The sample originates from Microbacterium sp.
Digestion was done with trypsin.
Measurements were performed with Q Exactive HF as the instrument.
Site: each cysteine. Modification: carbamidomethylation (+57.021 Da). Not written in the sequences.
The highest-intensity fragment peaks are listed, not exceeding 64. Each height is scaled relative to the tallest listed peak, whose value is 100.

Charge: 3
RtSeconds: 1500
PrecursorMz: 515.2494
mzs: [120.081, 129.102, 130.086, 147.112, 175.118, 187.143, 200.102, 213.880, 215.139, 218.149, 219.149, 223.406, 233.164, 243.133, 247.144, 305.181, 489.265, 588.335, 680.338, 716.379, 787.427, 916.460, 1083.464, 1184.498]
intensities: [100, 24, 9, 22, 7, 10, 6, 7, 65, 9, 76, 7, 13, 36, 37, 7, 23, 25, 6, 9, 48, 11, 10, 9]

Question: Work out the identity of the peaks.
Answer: [(147.11, "y1"), (218.15, "y2"), (305.18, "y3"), (1083.46, "y10"), (1184.50, "y11"), (247.14, "b2"), (129.10, "y1-H2O"), (130.09, "y1-NH3"), (219.15, "a2"), (187.14, "int LT-CO"), (215.14, "int LT"), (120.08, "imm. F")]

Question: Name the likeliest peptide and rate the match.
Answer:
1. VFLTGDACHTHSAK (99%)

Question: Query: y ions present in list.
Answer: y1, y2, y3, y10 and y11.